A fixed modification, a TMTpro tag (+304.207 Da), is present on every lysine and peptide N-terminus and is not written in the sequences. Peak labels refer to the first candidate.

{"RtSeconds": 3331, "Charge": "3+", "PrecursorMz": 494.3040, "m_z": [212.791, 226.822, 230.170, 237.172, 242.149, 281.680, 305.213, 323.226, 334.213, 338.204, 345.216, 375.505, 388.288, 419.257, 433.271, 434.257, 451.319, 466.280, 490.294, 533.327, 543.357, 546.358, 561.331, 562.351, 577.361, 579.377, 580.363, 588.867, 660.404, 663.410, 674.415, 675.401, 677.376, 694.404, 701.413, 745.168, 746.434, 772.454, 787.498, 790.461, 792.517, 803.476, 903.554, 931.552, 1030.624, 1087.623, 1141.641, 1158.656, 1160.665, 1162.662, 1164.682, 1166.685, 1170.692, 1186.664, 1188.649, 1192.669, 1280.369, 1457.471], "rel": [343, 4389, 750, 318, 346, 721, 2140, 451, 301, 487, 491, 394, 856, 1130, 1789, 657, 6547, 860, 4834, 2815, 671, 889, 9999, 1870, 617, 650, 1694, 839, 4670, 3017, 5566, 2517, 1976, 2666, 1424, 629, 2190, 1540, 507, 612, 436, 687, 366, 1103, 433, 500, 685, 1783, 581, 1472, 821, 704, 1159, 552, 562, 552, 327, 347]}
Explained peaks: {"y1": 451.319, "y2": 580.363, "y3": 694.404, "b1": 419.257, "b2": 490.294, "b3": 561.331, "b4": 674.415, "b5": 787.498, "y2-H2O": 562.351, "y2-H2O++": 281.680, "y3-NH3": 677.376, "y4-NH3": 790.461, "y5-NH3": 903.554, "tag ion": 305.213}
Sequence: NAALLNEK - 99%
Calculated mass: 1479.8906 Da; Error: -0.3 ppm; Bonds covered: 7 of 7; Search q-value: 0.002; Protein: Uncharacterized protein (Bd1937, Q6MLR9); Protein positions: 400-407; Species: Bdellovibrio bacteriovorus

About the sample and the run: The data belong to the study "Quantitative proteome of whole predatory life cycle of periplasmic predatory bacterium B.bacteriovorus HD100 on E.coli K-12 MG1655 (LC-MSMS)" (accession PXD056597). The sample analysed here came from Bdellovibrio bacteriovorus HD100. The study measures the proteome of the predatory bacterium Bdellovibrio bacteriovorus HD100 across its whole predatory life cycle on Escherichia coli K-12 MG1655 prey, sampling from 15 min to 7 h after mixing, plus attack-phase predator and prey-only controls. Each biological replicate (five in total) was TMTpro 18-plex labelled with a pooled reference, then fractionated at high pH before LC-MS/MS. Recorded for this sample: strain: HD100 and K-12 MG1655; material: cell pellet; genotype: wild type; medium: Ca/HEPES buffer. Enzymatic digestion was performed using trypsin. The instrument used was Orbitrap Fusion Lumos.